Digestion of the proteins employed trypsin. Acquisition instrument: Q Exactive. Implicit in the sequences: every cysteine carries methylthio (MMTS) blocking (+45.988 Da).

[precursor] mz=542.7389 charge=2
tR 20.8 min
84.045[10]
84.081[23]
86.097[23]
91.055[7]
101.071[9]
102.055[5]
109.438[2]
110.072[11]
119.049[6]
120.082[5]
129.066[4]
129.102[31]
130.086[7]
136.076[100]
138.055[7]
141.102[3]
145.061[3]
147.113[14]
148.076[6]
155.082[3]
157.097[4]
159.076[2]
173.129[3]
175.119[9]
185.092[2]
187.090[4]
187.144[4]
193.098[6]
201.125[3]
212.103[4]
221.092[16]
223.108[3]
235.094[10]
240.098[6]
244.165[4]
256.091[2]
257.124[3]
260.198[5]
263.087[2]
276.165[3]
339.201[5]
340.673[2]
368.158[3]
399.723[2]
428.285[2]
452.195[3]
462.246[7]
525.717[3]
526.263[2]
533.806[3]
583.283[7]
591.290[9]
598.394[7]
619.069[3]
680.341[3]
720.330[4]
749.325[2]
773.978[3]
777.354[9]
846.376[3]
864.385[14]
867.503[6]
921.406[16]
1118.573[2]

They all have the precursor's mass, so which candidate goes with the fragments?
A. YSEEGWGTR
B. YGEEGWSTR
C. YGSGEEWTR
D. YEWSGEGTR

C - YGSGEEWTR. Matched b and y ions by option: 3 for A, 5 for B, 9 for C and 3 for D.

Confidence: very high
Fragment matches: 136.076 (Imm-Y), 221.092 (b2), 921.406 (y8), 864.385 (y7), 84.045 (Imm-E-H2O), 777.354 (y6), 591.290 (y4), 175.119 (y1), 462.246 (y3), 193.098 (a2), 102.055 (Imm-E), 720.330 (y5), 276.165 (y2), 145.061 (int(GS)), 846.376 (y7-H2O)